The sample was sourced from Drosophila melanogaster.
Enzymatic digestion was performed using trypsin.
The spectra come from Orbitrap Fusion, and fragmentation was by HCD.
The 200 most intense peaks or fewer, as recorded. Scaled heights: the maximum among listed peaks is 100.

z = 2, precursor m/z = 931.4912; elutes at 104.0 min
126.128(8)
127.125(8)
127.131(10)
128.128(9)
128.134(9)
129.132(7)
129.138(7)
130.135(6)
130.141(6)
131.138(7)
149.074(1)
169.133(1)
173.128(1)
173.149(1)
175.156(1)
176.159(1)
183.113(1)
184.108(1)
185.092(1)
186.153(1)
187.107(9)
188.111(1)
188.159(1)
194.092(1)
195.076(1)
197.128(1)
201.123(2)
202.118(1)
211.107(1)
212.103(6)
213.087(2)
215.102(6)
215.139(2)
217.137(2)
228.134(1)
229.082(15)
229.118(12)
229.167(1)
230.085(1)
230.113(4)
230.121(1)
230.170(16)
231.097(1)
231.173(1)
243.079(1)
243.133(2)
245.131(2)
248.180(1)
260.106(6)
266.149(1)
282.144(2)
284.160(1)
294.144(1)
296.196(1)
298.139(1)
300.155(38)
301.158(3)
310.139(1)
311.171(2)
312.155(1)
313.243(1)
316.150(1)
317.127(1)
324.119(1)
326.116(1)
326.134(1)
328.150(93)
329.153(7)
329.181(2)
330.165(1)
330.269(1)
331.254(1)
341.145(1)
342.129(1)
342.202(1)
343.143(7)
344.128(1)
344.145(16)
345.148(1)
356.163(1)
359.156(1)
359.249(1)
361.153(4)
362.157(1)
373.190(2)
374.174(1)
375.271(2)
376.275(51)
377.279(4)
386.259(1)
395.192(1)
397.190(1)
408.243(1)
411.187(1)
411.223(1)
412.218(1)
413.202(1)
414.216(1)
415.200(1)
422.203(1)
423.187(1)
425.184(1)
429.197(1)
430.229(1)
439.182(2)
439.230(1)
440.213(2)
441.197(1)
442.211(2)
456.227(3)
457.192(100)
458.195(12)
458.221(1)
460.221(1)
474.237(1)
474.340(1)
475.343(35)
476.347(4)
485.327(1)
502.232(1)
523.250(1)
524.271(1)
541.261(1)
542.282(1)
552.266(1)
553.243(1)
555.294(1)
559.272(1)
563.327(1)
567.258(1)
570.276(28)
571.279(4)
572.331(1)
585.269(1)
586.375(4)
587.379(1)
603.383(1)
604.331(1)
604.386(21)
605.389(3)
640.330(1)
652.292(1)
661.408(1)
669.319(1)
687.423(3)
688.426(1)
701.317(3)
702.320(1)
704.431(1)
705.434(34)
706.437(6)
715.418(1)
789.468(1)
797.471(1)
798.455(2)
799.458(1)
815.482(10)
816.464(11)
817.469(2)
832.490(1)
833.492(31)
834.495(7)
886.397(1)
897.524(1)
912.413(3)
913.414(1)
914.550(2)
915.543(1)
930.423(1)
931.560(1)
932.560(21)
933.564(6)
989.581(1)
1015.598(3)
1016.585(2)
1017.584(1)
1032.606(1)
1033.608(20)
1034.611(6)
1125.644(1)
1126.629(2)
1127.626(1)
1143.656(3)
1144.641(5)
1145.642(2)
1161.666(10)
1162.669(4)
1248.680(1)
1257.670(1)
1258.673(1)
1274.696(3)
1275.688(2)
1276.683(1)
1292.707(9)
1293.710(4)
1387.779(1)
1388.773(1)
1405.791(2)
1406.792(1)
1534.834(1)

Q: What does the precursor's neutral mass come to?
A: Subtract 1.00728 from the m/z and multiply the result by 2: 1860.968 Da.

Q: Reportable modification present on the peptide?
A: Yes, it bears acetylation on the N-terminus and a TMT 6/10/11-plex tag on K14.

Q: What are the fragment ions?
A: 376.275 y1 +K[+229.1629], 475.343 y2 +V, 604.386 y3 +E, 705.434 y4 +T, 833.492 y5 +Q, 1033.608 y7 +TV, 1161.666 y8 +Q, 1292.707 y9 +M, 1405.791 y10 +I, 1534.834 y11 +E, 229.082 b2 +[+42.0106]-AD, 328.150 b3 +V, 457.192 b4 +E, 570.276 b5 +I, 701.317 b6 +M, 359.249 y1-NH3, 586.375 y3-H2O, 687.423 y4-H2O, 815.482 y5-H2O, 816.464 y5-NH3, 914.550 y6-H2O, 1015.598 y7-H2O, 1016.585 y7-NH3, 1143.656 y8-H2O, 1144.641 y8-NH3, 572.331 y8-H2O++, 1274.696 y9-H2O, 1387.779 y10-H2O, 310.139 b3-H2O, 439.182 b4-H2O, 552.266 b5-H2O, 912.413 b8-H2O, 300.155 a3, 429.197 a4, 542.282 a5, 173.128 TV-CO internal, 183.113 TV-H2O internal, 187.107 DV-CO internal, 201.123 TV internal, 202.118 QT-CO internal, 211.107 VE-H2O internal, 212.103 QT-H2O internal, 213.087 TE-H2O internal, 215.102 DV internal, 215.139 EI-CO internal, 217.137 IM-CO internal, 228.134 VQ internal, 229.118 VE internal, 230.113 QT internal, 231.097 TE internal, 243.133 EI internal, 245.131 IM internal, 260.106 MQ internal, 311.171 QTV-H2O internal, 312.155 TEV-H2O internal, 326.134 DVE-H2O internal, 329.181 QTV internal, 330.165 TEV internal, 341.145 QTE-H2O internal, 342.202 VEI internal, 343.143 MQT-H2O internal, 344.145 DVE internal, 356.163 EIM-H2O internal, 359.156 QTE internal, 361.153 MQT internal, 373.190 IMQ internal, 374.174 EIM internal, 430.229 TVQT internal, 458.221 VQTE internal, 460.221 MQTV internal, 474.237 IMQT internal, 502.232 EIMQ internal, 230.170 whole tag, 126.128 tag reporter, 127.125 tag reporter, 127.131 tag reporter, 128.128 tag reporter, 128.134 tag reporter, 129.132 tag reporter, 129.138 tag reporter, 130.135 tag reporter, 130.141 tag reporter, 131.138 tag reporter, 188.111 DV-CO internal M+1, 230.085 b2 M+1, 231.173 whole tag M+1, 301.158 a3 M+1, 329.153 b3 M+1, 345.148 DVE internal M+1, 362.157 MQT internal M+1, 377.279 y1 M+1, 458.195 b4 M+1, 476.347 y2 M+1, 571.279 b5 M+1, 587.379 y3-H2O M+1, 605.389 y3 M+1, 688.426 y4-H2O M+1, 702.320 b6 M+1, 706.437 y4 M+1, 817.469 y5-NH3 M+1, 834.495 y5 M+1, 913.414 b8-H2O M+1, 1017.584 y7-NH3 M+1, 1034.611 y7 M+1, 1145.642 y8-NH3 M+1, 1162.669 y8 M+1, 1293.710 y9 M+1, 1388.773 y10-H2O M+1, 1406.792 y10 M+1

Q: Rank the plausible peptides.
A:
1) [+42.0106]-ADVEIMQTVQTEVK[+229.1629] 0.99

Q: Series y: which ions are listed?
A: y1, y2, y3, y4, y5, y7, y8, y9, y10 and y11.

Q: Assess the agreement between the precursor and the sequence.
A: Calculated m/z 931.4926 implies an error of -1.5 ppm.

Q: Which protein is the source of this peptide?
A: FI02842p (Lmpt, Q9VVB7), residues 2 to 15.

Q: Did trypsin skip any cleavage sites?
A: There are none.